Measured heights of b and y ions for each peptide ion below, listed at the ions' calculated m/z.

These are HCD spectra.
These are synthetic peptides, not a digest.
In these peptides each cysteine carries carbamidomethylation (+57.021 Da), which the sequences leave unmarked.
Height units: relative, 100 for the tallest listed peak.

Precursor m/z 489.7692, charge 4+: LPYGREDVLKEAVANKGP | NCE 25
116.0706 3 y1
173.0921 7 y2
211.1441 5 b2
243.6372 1 y5(2+)
293.1714 1 y6(2+)
301.1870 1 y3
328.6899 1 y7(2+)
374.2074 1 b3
393.2112 1 y8(2+)
415.2299 3 y4
416.2034 1 b7(2+)
434.2347 1 b11(3+)
457.2489 4 y13(3+)
457.2587 4 y9(2+)
457.9138 2 b12(3+)
465.7376 1 b8(2+)
486.2671 11 y5
490.9366 2 b13(3+)
513.8007 1 y10(2+)
522.2797 1 b9(2+)
528.2898 4 y15(3+)
552.6299 1 b15(3+)
563.3350 2 y11(2+)
582.6442 42 y16(3+)
585.3355 4 y6
586.3271 3 b10(2+)
595.3282 1 b16(3+)
614.3354 1 b17(3+)
614.9951 100 y17(3+)
650.8484 1 b11(2+)
656.3726 4 y7
686.3670 1 b12(2+)
785.4152 3 y8
828.4412 1 b15(2+)
930.4680 3 b8
1043.5520 1 b9

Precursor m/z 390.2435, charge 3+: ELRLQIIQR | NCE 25
152.0924 1 y2(2+)
175.1190 9 y1
200.1212 1 b3(2+)
208.6344 9 y3(2+)
243.1339 1 b2
265.1765 3 y4(2+)
303.1775 60 y2
320.6925 2 b5(2+)
329.2057 1 y5(2+)
377.2345 1 b6(2+)
399.2350 3 b3
416.2616 100 y3
463.7983 14 y7(2+)
520.3404 8 y8(2+)
529.3456 44 y4
640.3777 18 b5
657.4042 2 y5
753.4617 4 b6
770.4883 1 y6

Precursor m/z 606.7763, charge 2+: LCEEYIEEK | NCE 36
147.1128 38 y1
274.1220 61 b2
276.1554 72 y2
403.1646 11 b3
405.1980 77 y3
518.2820 65 y4
532.2072 10 b4
550.2343 4 y8(2+)
681.3454 73 y5
695.2705 13 b5
810.3880 67 y6
939.4305 100 y7
1099.4612 51 y8

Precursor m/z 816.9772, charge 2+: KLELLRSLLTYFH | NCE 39
156.0768 100 y1
303.1452 20 y2
371.2289 1 b3
466.2085 2 y3
533.8528 1 b9(2+)
597.3970 2 b5
840.5302 2 b7
953.6143 4 b8
1066.6982 3 b9
1167.7460 5 b10
1330.8093 6 b11
1477.8777 3 b12

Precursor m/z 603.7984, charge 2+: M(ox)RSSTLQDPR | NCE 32
175.1190 4 y1
272.1717 100 y2
304.1438 1 b2
692.3396 1 b6
729.3890 1 y6
816.4210 1 y7
820.3982 1 b7
903.4531 1 y8
935.4251 39 b8

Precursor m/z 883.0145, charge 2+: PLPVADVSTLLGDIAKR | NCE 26
175.1190 4 y1
211.1441 6 b2
308.1969 2 b3
374.2510 1 y3
407.2653 3 b4
478.3024 3 b5
487.3351 4 y4
593.3293 4 b6
602.3621 1 y5
659.3835 10 y6
679.8856 4 y13(2+)
692.3978 4 b7
772.4676 8 y7
777.9461 100 y15(2+)
779.4298 1 b8
834.4882 4 y16(2+)
885.5516 4 y8
986.5993 5 y9
993.5615 1 b10
1073.6313 15 y10
1106.6456 2 b11
1172.6997 4 y11
1278.6940 2 b13
1287.7267 9 y12
1358.7638 10 y13
1457.8323 1 y14
1554.8850 7 y15

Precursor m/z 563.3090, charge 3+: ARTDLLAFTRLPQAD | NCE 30
134.0448 27 y1
205.0819 36 y2
222.6137 1 b4(2+)
228.1455 1 b2
279.1557 1 b5(2+)
329.1932 1 b3
333.1405 2 y3
335.6978 5 b6(2+)
371.2163 4 b7(2+)
430.1932 19 y4
444.2201 18 b4
444.7505 1 b8(2+)
474.2509 1 y8(2+)
509.7694 1 y9(2+)
543.2773 4 y5
557.3042 56 b5
573.3250 51 b10(2+)
629.8669 36 b11(2+)
670.3882 37 b6
678.3933 5 b12(2+)
699.3784 7 y6
741.4254 33 b7
742.4226 100 b13(2+)
777.9412 13 b14(2+)
800.4261 18 y7
888.4938 3 b8
947.4945 17 y8
989.5414 1 b9
1018.5316 10 y9

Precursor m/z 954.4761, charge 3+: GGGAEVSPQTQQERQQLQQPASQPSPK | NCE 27
243.1088 8 b4
244.1656 20 y2
331.1976 3 y3
372.1514 9 b5
406.2191 5 y8(2+)
428.2504 38 y4
471.2198 9 b6
534.2776 3 y10(2+)
556.3090 6 y5
643.3409 10 y6
714.3781 3 y7
777.3688 4 b15(2+)
796.9288 21 y14(2+)
811.4308 100 y8
841.3981 17 b16(2+)
861.4501 22 y15(2+)
884.4108 8 b10
897.9401 15 b17(2+)
925.4794 22 y16(2+)
939.4894 25 y9
961.9694 13 b18(2+)
989.5087 21 y17(2+)
1012.4694 7 b11
1025.9987 20 b19(2+)
1067.5480 22 y10
1180.6321 12 y11
1196.1042 65 y21(2+)
1269.5706 5 b13